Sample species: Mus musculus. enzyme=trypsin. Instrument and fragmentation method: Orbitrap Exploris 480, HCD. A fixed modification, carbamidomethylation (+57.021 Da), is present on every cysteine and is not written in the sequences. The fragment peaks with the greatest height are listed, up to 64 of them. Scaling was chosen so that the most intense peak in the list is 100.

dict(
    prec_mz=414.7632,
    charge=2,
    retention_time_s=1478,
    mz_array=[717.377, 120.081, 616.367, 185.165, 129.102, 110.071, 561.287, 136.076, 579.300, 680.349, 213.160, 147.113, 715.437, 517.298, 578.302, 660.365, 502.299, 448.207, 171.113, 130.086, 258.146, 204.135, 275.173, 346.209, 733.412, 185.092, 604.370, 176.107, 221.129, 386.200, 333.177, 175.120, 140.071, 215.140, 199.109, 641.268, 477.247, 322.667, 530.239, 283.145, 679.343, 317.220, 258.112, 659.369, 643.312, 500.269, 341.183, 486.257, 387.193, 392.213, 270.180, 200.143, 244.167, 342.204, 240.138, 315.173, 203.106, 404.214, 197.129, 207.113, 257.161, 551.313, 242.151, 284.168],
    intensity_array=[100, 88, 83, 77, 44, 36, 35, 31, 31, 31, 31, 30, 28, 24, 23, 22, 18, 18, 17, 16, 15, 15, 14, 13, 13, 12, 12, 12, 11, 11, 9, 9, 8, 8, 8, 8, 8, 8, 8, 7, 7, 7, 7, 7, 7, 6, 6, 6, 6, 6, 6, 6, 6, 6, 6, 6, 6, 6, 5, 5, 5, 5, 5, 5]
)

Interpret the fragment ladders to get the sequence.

The precursor, m/z 414.7632 with charge state 2+, has neutral mass 827.512 Da.

The y ions, taken from the C-terminus, build up from water plus a proton (19.018):
y1 147.113: +128.095 = K
y2 275.173: +128.060 = Q
y3 404.214: +129.041 = E
y4 517.298: +113.084 = L/I
y5 616.367: +99.069 = V
y6 715.437: +99.070 = V
From the end of the y ladder to the whole peptide (MH+): 113.08 = L/I

matched_peptide = IVVLEQK; calculated_mass = 827.512 Da. These steps cannot tell L from I.

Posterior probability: 99%
Fragment ions: y1 147.113 | y2 275.173 | y3 404.214 | y4 517.298 | y5 616.367 | y6 715.437 | b2 213.160 | y1-H2O 129.102 | y1-NH3 130.086 | y2-H2O 257.161 | y2-NH3 258.146 | y3-H2O 386.200 | y4-NH3 500.269 | a2 185.165 | internal VLE 342.204